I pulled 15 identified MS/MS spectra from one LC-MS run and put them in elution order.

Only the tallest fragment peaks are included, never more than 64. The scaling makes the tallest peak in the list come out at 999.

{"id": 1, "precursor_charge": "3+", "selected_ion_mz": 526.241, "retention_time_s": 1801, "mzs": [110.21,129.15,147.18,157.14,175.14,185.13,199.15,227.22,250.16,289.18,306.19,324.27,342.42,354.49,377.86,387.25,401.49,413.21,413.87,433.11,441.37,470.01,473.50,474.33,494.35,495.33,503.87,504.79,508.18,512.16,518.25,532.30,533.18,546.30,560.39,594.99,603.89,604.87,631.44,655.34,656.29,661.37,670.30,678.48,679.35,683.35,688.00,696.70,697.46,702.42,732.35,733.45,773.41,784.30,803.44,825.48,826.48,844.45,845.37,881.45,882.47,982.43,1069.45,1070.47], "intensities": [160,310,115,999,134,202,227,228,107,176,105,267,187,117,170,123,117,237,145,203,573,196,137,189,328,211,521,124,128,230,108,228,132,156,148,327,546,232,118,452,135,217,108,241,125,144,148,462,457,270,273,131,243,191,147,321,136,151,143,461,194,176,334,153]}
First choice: AISVHSTPEGCSSACK, 90%
Protein's organism: Homo sapiens
Fragment assignments: imm H 110.21, y1-H2O+ 129.15, y1+ 147.18, a2+ 157.14, b2+ 185.13, y2+ 250.16, y9++ 441.37, y5+ 495.33, y12-H2O++ 594.99, y12++ 603.89, y7+ 655.34, y7+ 13C 656.29, b7-H2O+ 678.48, b7-H2O+ 13C 679.35, y14-H2O++ 688.00, y14++ 696.70, y8+ 784.30, y9+ 881.45, y9+ 13C 882.47, y10+ 982.43, y11+ 1069.45, y11+ 13C 1070.47

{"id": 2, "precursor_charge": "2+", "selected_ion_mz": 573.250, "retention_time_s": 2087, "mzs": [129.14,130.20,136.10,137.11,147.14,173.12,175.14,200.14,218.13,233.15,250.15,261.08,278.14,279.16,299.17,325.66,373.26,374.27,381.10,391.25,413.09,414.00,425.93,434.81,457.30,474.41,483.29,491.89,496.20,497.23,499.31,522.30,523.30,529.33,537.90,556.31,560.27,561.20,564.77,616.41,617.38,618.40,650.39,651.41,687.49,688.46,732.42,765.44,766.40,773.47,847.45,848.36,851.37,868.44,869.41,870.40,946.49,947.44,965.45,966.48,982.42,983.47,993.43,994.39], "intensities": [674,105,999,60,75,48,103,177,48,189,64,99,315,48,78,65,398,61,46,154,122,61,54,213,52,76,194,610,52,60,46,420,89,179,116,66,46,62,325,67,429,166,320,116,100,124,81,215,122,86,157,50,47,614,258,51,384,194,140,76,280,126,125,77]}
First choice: YNCDKMICR, 90%
Protein's organism: Homo sapiens
Fragment assignments: y1+ 175.14, a2+ 250.15, b2-NH3+ 261.08, y2+ or b2+ 278.14, y5++ 325.66, y3-H2O+ 373.26, b3+ 381.10, y3+ 391.25, y7++ or b7++ 434.81, y8++ 491.89, b4+ 496.20, y4+ 522.30, y4+ 13C 523.30, y5+ 650.39, y5+ 13C 651.41, y6+ 765.44, y6+ 13C 766.40, y7+ 868.44, y7+ 13C 869.41, y8-NH3+ 965.45, y8-NH3+ 13C 966.48, y8+ 982.42, y8+ 13C 983.47

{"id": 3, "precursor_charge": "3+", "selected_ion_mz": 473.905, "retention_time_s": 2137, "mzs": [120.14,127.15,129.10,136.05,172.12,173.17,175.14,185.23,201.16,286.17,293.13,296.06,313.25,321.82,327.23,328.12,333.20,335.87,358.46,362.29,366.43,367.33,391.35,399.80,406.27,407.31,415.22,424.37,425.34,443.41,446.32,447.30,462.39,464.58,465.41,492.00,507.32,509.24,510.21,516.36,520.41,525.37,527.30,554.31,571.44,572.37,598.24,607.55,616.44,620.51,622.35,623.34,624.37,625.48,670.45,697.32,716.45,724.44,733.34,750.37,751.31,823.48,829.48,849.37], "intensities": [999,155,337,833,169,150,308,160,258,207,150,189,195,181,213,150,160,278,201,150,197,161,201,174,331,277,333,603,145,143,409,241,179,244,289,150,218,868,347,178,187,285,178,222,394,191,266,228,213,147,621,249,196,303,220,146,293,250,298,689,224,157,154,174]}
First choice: KGTHFVQLCCQR, 90%
Protein's organism: Homo sapiens
Fragment assignments: imm F 120.14, y1+ 175.14, y2-NH3+ or b5++ 286.17, b6++ 335.87, b7++ 399.80, y3+ 406.27, b4+ 424.37, y4+ 509.24, y4+ 13C 510.21, b5-NH3+ 554.31, b5+ 571.44, b5+ 13C 572.37, y5+ 622.35, b6+ 670.45, y6+ 750.37, y6+ 13C 751.31

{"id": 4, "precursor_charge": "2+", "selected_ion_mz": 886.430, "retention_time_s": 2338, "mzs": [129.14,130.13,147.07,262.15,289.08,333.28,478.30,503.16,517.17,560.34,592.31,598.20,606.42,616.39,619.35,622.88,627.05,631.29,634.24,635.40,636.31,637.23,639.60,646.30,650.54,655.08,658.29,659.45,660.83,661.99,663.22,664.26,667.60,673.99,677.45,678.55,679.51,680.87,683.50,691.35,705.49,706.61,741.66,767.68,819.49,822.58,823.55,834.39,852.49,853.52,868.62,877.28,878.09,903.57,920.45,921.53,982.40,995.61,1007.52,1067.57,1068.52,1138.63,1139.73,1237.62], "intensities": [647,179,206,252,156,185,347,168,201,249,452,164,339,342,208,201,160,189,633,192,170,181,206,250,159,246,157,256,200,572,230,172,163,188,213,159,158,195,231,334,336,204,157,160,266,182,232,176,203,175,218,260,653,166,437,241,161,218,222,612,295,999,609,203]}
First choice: KTCTTVAFTQVNSEDK, 90%
Protein's organism: Homo sapiens
Fragment assignments: y1-H2O+ 129.14, y1+ 147.07, y2+ 262.15, b3+ 333.28, y4+ 478.30, y5+ 592.31, a6+ 606.42, b6-H2O+ 616.39, y11++ 619.35, b6+ 634.24, b6+ 13C 635.40, a7+ 677.45, y6+ 691.35, b7+ 705.49, y7+ 819.49, y15++ 822.58, b8-H2O+ 834.39, b8+ 852.49, y8+ 920.45, y8+ 13C 921.53, y9+ 1067.57, y9+ 13C 1068.52, y10+ 1138.63, y10+ 13C 1139.73, y11+ 1237.62

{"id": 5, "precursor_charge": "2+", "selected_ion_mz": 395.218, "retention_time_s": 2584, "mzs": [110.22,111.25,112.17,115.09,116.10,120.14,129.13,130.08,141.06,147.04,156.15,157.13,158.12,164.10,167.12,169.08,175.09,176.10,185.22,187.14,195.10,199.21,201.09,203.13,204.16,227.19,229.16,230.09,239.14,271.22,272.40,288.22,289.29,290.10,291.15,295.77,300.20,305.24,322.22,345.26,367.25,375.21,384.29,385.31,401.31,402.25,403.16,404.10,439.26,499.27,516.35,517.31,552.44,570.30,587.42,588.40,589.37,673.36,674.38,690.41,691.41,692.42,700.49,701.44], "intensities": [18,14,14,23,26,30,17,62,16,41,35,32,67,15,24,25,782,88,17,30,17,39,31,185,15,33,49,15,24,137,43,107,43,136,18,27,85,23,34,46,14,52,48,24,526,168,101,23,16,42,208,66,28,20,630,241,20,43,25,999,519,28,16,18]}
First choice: VCADLIR, 90%
Protein's organism: Homo sapiens
Fragment assignments: y1-NH3+ 158.12, a2+ or y1+ 175.09, b2+ 203.13, y2-NH3+ 271.22, y2+ 288.22, y3-NH3+ 384.29, y3+ 401.31, y3+ 13C 402.25, y4+ 516.35, y4+ 13C 517.31, y5+ 587.42, y5+ 13C 588.40, y6-NH3+ 673.36, y6+ 690.41, y6+ 13C 691.41

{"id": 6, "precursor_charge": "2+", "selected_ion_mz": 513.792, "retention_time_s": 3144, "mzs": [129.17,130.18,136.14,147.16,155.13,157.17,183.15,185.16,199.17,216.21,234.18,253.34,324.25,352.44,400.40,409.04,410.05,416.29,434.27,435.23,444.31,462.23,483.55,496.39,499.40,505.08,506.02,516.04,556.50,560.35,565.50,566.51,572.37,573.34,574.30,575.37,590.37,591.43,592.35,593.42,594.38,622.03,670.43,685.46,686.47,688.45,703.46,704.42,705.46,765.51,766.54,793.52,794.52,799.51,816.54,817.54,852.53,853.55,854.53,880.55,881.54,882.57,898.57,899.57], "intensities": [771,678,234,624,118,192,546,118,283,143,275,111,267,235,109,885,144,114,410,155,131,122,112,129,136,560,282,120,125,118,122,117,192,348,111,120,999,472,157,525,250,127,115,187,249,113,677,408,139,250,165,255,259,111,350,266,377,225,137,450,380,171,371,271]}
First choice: [-17.0265]-QVLIRPCSK, 90%
Protein's organism: Homo sapiens
Fragment assignments: y1-H2O+ 129.17, y1+ 147.16, a2+ 183.15, y2-H2O+ 216.21, y2+ 234.18, b3+ 324.25, y6++ 352.44, y7++ 409.04, y4-H2O+ 416.29, y4+ 434.27, y4+ 13C 435.23, precursor-H2O++ 505.08, y5-H2O+ 572.37, b5-H2O+ 575.37, y5+ 590.37, y5+ 13C 591.43, b5+ 593.42, b5+ 13C 594.38, y6-H2O+ 685.46, y6+ 703.46, y6+ 13C 704.42, a7+ 765.51, b7+ 793.52, y7-NH3+ 799.51, y7+ 816.54, b8+ 880.55

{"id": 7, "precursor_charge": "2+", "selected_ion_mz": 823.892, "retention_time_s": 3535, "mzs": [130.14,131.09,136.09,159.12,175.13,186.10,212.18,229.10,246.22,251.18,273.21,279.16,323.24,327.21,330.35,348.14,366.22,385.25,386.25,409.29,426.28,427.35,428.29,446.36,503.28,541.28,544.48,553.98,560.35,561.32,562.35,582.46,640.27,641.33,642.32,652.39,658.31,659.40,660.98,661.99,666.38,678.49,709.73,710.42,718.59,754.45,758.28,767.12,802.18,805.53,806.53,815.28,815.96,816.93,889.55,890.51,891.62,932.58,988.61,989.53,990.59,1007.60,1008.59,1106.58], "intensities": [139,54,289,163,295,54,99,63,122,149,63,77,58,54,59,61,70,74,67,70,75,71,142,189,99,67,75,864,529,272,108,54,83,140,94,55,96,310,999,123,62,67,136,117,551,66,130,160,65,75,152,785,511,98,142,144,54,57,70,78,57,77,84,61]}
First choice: NPDVDTSFLPDRDR, 99%
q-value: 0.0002
Fragment assignments: y1+ 175.13, b2+ 212.18, y2-NH3+ 273.21, b3+ 327.21, b4-NH3+ 409.29, b4+ 426.28, y3-H2O+ 428.29, y3+ 446.36, y8++ 503.28, b5+ 541.28, y9++ 553.98, y5-H2O+ 640.27, y5-NH3+ 641.33, y5+ 658.31, y11++ 660.98, y12++ 718.59, y6-NH3+ 754.45, y13++ 767.12, precursor-H2O++ 815.28, y8-NH3+ 988.61, b9+ 989.53, b9+ 13C 990.59, y9+ 1106.58

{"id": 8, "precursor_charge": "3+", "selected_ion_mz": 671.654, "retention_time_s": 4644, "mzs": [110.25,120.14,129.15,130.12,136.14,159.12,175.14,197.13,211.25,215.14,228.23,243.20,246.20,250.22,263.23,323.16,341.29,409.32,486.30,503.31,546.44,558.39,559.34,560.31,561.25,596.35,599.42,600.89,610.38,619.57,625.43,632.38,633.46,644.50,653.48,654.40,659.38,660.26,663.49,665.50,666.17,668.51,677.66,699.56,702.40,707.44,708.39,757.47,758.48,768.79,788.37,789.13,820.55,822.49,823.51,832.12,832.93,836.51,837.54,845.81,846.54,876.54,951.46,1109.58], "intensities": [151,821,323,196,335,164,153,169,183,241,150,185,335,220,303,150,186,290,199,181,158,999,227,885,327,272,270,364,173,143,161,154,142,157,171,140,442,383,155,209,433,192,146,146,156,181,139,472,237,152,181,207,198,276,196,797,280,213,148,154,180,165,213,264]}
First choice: KEDLISAFGTDDQTEICK, 90%
Protein's organism: Homo sapiens
Fragment assignments: imm F 120.14, y1-H2O+ 129.15, y2+ 250.22, b4+ 486.30, y10-H2O++ 546.44, b5+ 599.42, b6-H2O+ 668.51, b7+ 757.47, b7+ 13C 758.48, y7+ 836.51, y7+ 13C 837.54, a8+ 876.54, y8+ 951.46, y10+ 1109.58

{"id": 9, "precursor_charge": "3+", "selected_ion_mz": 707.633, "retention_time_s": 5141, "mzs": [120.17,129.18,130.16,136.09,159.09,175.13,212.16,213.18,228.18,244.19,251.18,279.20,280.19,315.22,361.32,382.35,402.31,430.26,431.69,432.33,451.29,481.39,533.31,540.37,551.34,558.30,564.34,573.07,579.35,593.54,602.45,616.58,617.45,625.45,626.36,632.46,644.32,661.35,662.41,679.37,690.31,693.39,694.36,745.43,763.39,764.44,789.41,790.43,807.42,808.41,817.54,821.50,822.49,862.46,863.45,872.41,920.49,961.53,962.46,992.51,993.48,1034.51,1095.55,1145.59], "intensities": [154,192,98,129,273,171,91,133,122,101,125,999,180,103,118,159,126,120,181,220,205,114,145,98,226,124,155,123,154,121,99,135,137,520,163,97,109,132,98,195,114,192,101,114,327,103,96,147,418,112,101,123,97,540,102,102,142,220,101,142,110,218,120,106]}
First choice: AGDWQCPNPGCGNQNFAWR, 90%
Protein's organism: Homo sapiens
Fragment assignments: imm F 120.17, b2+ 129.18, imm W 159.09, y1+ 175.13, b3+ 244.19, y2+ 361.32, b4+ 430.26, y3+ 432.33, b5+ 558.30, y4+ 579.35, y11++ 625.45, b6+ 661.35, y5+ 693.39, y5+ 13C 694.36, y6+ 821.50, b8+ 872.41, y8+ 992.51, y8+ 13C 993.48, y9+ 1095.55

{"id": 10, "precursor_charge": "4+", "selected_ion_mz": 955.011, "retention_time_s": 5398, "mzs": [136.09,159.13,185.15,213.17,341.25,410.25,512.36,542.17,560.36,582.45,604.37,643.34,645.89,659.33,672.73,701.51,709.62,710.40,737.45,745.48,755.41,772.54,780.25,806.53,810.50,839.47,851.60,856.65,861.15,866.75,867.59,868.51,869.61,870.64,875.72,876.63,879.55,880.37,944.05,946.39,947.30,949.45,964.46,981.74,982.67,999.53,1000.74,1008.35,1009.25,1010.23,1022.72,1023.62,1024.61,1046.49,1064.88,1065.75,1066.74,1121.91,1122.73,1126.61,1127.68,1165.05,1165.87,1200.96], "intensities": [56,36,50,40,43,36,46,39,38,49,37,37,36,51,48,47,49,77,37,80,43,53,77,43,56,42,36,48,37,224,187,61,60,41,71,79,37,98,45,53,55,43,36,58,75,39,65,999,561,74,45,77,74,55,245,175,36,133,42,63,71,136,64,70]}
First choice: VIQNSTECTDAQQASLLPSVPALKGEIPSPQLTRPK, 90%
Protein's organism: Homo sapiens
Fragment assignments: a2+ 185.15, b2+ 213.17, b3+ 341.25, b5+ 542.17, b6+ 643.34, b7-NH3+ 755.41, b7+ 772.54, y7+ 839.47, y16++ 866.75, y19++ 1008.35, y9+ 1023.62, y20++ 1064.88, b22++ 1127.68, y22++ 1165.05

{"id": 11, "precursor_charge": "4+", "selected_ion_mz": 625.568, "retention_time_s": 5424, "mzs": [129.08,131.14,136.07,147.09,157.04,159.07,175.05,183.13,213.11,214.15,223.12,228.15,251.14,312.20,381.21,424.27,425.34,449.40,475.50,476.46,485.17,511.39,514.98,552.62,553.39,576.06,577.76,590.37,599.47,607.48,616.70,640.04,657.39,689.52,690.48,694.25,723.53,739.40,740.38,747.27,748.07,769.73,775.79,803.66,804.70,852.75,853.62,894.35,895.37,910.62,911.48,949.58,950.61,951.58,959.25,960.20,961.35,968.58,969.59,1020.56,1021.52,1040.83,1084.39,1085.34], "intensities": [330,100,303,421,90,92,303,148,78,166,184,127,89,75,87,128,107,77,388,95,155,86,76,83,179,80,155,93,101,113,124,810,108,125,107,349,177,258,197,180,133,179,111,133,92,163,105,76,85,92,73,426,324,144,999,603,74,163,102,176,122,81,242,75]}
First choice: SSGTSYPDVLKCLKAPILSDSSCK, 90%
Protein's organism: Bos taurus
Fragment assignments: y1-H2O+ 129.08, imm Y 136.07, y1+ or a2+ 147.09, b2-H2O+ 157.04, b2+ 175.05, b3-H2O+ 214.15, y4+ 424.27, y9++ 475.50, y18+++ 640.04, y19+++ 694.25, y7+ 739.40, y14++ 747.27, b15++ or y22+++ 775.79, y15++ 803.66, b9+ 894.35, y17++ 910.62, y9+ 949.58, y9+ 13C 950.61, y18++ 959.25, y10+ 1020.56, y10+ 13C 1021.52, y19++ 1040.83, y20++ 1084.39

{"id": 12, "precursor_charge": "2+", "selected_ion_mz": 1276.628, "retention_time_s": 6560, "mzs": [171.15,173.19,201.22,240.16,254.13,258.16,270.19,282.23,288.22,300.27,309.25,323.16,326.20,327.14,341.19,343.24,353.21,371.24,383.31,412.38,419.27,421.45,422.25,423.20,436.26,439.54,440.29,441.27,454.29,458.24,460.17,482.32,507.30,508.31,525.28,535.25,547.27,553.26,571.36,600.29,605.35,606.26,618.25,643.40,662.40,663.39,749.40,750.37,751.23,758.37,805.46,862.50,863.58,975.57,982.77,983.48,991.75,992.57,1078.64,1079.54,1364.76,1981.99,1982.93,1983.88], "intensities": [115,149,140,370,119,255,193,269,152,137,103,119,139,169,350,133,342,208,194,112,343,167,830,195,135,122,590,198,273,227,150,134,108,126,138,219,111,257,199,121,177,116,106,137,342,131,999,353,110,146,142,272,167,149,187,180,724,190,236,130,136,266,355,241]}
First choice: VASISLPTSCASAGTQCLISGWGNTK, 90%
Protein's organism: Bos taurus
Fragment assignments: b2+ 171.15, b3-H2O+ 240.16, b3+ 258.16, a4+ 343.24, b4-H2O+ 353.21, b4+ 371.24, y4+ 419.27, b5-H2O+ 440.29, b5-H2O+ 13C 441.27, b5+ 458.24, b6-H2O+ 553.26, b6+ 571.36, y5+ 605.35, y6+ 662.40, y6+ 13C 663.39, y7+ 749.40, y7+ 13C 750.37, y8+ 862.50, y8+ 13C 863.58, y9+ 975.57, y20++ 991.75, y10+ 1078.64, y10+ 13C 1079.54, y13+ 1364.76, y20+ 1981.99, y20+ 13C 1982.93

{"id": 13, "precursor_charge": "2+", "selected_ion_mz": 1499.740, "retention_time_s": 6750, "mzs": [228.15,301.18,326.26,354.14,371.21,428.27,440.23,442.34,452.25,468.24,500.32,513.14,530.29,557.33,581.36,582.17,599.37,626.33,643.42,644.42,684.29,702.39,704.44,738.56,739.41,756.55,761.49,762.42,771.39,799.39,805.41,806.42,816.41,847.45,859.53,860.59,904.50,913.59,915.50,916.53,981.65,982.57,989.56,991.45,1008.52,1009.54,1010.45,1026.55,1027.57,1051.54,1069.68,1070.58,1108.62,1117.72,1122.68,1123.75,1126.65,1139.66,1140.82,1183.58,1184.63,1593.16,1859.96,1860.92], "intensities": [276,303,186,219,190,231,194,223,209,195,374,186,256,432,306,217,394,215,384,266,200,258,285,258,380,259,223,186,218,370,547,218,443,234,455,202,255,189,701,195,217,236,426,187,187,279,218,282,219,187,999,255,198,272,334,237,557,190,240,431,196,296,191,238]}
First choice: ELEQVCNPIISGLYQGAGGPGPGGFGAQGPK, 90%
Protein's organism: Homo sapiens
Fragment assignments: y3+ 301.18, b3-H2O+ 354.14, y5+ or b4+ 500.32, y6+ 557.33, b5-H2O+ 581.36, b5+ 599.37, b6-H2O+ 684.29, b6+ 702.39, y7+ 704.44, y8+ 761.49, b7-NH3+ 799.39, b7+ 816.41, b8+ 913.59, y10+ 915.50, y10+ 13C 916.53, b9-H2O+ 1008.52, b9-NH3+ 1009.54, b9-NH3+ 13C 1010.45, b9+ 1026.55, b9+ 13C 1027.57, y12-H2O+ 1051.54, y12+ 1069.68, y12+ 13C 1070.58, y13-H2O+ 1108.62, b10-NH3+ 1122.68, b10-NH3+ 13C 1123.75, y13+ 1126.65, b10+ 1139.66, y14+ 1183.58, y14+ 13C 1184.63, y21+ 1859.96, y21+ 13C 1860.92

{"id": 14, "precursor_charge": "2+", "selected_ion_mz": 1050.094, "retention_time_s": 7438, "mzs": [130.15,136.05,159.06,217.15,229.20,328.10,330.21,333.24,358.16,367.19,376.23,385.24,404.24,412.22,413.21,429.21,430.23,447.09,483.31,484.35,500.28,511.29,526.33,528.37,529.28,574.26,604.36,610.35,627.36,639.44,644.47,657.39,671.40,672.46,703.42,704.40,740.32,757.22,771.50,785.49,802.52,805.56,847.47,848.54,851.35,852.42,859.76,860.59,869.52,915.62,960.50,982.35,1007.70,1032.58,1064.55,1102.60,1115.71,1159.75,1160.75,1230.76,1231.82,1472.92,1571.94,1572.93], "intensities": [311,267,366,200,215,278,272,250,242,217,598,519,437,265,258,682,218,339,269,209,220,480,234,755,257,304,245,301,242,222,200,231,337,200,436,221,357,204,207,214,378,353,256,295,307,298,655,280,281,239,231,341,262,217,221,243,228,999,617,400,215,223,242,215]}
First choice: VTNNVVLEAPFLVGIEGSLK, 99%
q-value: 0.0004; Protein's organism: Homo sapiens
Fragment assignments: y1-NH3+ 130.15, y3-NH3+ 330.21, y4+ 404.24, b4-NH3+ 412.22, b4+ 429.21, b4+ 13C 430.23, a5+ 500.28, b5-NH3+ 511.29, b5+ 528.37, b5+ 13C 529.28, b6-NH3+ 610.35, b6+ 627.36, y7+ 703.42, y7+ 13C 704.40, y8-NH3+ 785.49, y8+ 802.52, b8+ 869.52, y9+ 915.62, y11+ 1159.75, y11+ 13C 1160.75, y12+ 1230.76, y12+ 13C 1231.82, y14+ 1472.92, y15+ 1571.94, y15+ 13C 1572.93

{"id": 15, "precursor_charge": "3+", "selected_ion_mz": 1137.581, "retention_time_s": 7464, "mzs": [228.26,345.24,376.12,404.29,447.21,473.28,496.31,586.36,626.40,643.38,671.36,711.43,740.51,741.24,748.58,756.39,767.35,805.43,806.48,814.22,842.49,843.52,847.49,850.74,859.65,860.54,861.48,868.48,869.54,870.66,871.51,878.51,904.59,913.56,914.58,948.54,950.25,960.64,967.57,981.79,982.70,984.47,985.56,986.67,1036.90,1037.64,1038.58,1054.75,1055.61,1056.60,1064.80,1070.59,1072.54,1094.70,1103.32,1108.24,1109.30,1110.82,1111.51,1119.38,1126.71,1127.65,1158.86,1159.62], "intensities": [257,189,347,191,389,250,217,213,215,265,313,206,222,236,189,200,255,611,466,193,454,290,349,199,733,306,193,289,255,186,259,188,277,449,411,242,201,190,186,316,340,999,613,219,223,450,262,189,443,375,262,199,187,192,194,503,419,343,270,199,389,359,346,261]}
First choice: [-17.0265]-QKAEWQTEPQEPPIPESLAAAAAAAQQLQVAR, 90%
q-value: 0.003; Protein's organism: Homo sapiens
Fragment assignments: y3+ 345.24, y4+ 473.28, y5+ 586.36, b5+ 626.40, b13++ 767.35, y7+ 842.49, y7+ 13C 843.52, y8+ 913.56, y9-NH3+ 967.57, b8+ 984.47, b8+ 13C 985.56, b18++ or y21++ 1036.90, y10+ 1055.61, y10+ 13C 1056.60, y11+ 1126.71

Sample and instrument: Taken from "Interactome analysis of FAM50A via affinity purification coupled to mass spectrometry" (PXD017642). The sample under study is from Homo sapiens. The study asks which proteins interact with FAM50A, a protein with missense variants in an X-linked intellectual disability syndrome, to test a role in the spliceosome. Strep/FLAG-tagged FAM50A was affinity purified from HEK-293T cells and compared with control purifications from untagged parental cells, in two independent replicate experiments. Conditions of this sample: strain: HEK-293T/17; material: cells, whole-cell extract; extract: streptavidin affinity purification, on-bead tryptic digest. Cleaved with trypsin. Data were collected with HCD fragmentation on Orbitrap Fusion. MS2 resolution: low (0.5 m/z tolerance).